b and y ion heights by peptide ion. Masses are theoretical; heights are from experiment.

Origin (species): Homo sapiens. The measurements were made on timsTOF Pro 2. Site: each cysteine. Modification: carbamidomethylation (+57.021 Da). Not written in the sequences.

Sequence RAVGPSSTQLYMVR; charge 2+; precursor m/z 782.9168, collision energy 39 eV
(274.187 71) y(2)
(327.214 22) b(3)
(568.291 29) y(4)
(884.458 55) b(9)
(997.543 45) b(10)
(1160.606 100) b(11)
(1181.598 82) y(10)
(1238.620 20) y(11)
(1291.646 20) b(12)
(1390.715 22) b(13)
(1408.725 53) y(13)

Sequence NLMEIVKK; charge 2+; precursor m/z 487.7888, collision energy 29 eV
(275.208 25) y(2)
(359.175 45) b(3)
(374.276 47) y(3)
(487.360 44) y(4)
(488.217 32) b(4)
(601.301 16) b(5)
(616.403 32) y(5)
(747.443 100) y(6)
(860.527 25) y(7)

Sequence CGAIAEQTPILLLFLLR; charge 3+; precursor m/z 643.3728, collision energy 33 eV
(401.287 40) y(3)
(402.181 59) b(4)
(473.218 72) b(5)
(548.355 59) y(4)
(602.260 21) b(6)
(661.440 20) y(5)
(730.319 12) b(7)
(774.524 34) y(6)
(831.367 100) b(8)
(887.608 33) y(7)
(1000.692 47) y(8)
(1041.503 11) b(10)
(1097.745 35) y(9)
(1154.587 20) b(11)
(1198.792 21) y(10)
(1380.755 11) b(13)

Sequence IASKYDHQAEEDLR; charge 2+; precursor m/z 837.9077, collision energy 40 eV
(288.203 100) y(2)
(403.230 90) y(3)
(732.352 24) y(6)
(997.470 71) y(8)
(1275.560 62) y(10)
(1387.612 50) b(12)

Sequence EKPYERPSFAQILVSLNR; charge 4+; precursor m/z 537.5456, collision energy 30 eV
(402.246 11) y(3)
(489.278 46) y(4)
(567.783 12) b(9)++
(588.346 100) y(5)
(603.301 19) b(10)++
(667.330 18) b(11)++
(701.430 10) y(6)
(723.872 29) b(12)++
(803.405 4) b(6)
(815.457 32) y(14)++
(987.489 17) b(8)
(1333.654 4) b(11)

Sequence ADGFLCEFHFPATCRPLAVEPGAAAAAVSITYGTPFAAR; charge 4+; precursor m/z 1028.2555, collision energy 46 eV
(246.156 18) y(2)
(317.193 37) y(3)
(561.314 33) y(5)
(662.362 64) y(6)
(719.383 100) y(7)
(882.447 75) y(8)
(940.387 73) b(8)
(953.922 45) b(16)++
(983.495 30) y(9)
(1077.446 16) b(9)
(1095.517 72) b(19)++
(1160.038 49) b(20)++
(1183.611 33) y(11)
(1237.075 30) b(22)++
(1272.594 39) b(23)++
(1308.112 84) b(24)++
(1343.631 85) b(25)++
(1353.716 15) y(13)
(1359.705 43) y(27)++
(1414.668 30) b(27)++
(1424.753 64) y(14)
(1464.202 16) b(28)++

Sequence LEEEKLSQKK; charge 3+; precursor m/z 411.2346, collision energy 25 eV
(275.208 61) y(2)
(372.177 45) b(3)
(403.266 51) y(3)
(490.298 100) y(4)
(495.285 25) y(8)++
(501.219 61) b(4)
(603.382 100) y(5)
(629.314 44) b(5)
(731.477 63) y(6)
(860.520 39) y(7)

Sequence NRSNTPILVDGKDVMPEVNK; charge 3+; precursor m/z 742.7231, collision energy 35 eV
(261.156 61) y(2)
(360.224 35) y(3)
(448.751 54) b(8)++
(466.231 12) y(8)++
(472.226 12) b(4)
(489.267 34) y(4)
(498.285 58) b(9)++
(530.279 13) y(9)++
(573.274 12) b(5)
(584.309 100) b(11)++
(586.320 31) y(5)
(616.303 91) y(11)++
(665.837 34) y(12)++
(705.870 33) b(13)++
(717.360 82) y(6)
(755.405 42) b(14)++
(783.411 85) b(7)
(816.428 14) y(7)
(820.925 51) b(15)++
(896.495 85) b(8)
(931.455 78) y(8)
(933.973 44) b(17)++
(934.993 44) y(17)++
(978.509 29) y(18)++
(983.507 25) b(18)++
(995.563 96) b(9)
(1040.528 13) b(19)++
(1110.590 24) b(10)
(1116.572 12) y(10)
(1231.599 40) y(11)
(1330.667 24) y(12)
(1443.751 32) y(13)
(1509.802 12) b(14)

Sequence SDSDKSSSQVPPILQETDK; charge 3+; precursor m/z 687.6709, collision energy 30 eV
(397.662 20) b(8)++
(405.125 18) b(4)
(472.258 19) y(8)++
(520.785 100) y(9)++
(559.752 31) b(11)++
(570.319 67) y(10)++
(733.373 33) y(6)
(922.375 11) b(9)
(943.509 21) y(8)
(1021.443 16) b(10)
(1040.562 17) y(9)

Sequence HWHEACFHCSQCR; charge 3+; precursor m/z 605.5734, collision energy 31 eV
(231.106 100) b(3)++
(324.146 79) b(2)
(424.169 38) y(6)++
(461.204 45) b(3)
(497.703 69) y(7)++
(550.240 46) y(4)
(553.225 69) b(8)++
(577.718 66) y(8)++
(676.756 41) b(10)++
(677.758 39) y(10)++
(710.271 49) y(5)
(821.315 14) b(6)
(994.398 44) y(7)
(1154.429 12) y(8)
(1225.466 12) y(9)

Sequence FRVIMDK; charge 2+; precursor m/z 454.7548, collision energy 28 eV
(393.180 42) y(3)
(403.245 94) b(3)
(516.329 100) b(4)
(605.333 61) y(5)
(647.370 28) b(5)
(761.434 64) y(6)
(762.397 31) b(6)

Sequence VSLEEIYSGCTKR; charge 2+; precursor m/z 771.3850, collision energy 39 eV
(300.192 12) b(3)
(303.214 10) y(2)
(404.262 8) y(3)
(429.234 54) b(4)
(558.277 60) b(5)
(564.292 32) y(4)
(621.314 35) y(5)
(671.361 24) b(6)
(708.346 85) y(6)
(834.424 10) b(7)
(871.409 100) y(7)
(984.493 50) y(8)
(1113.536 27) y(9)
(1242.578 27) y(10)
(1355.662 4) y(11)
(1442.694 8) y(12)

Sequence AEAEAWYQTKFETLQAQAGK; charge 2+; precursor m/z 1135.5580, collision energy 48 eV
(275.171 47) y(3)
(474.267 20) y(5)
(602.326 42) y(6)
(658.283 53) b(6)
(816.457 61) y(8)
(821.346 17) b(7)
(949.405 76) b(8)
(1092.568 58) y(10)
(1220.663 100) y(11)
(1612.833 19) y(14)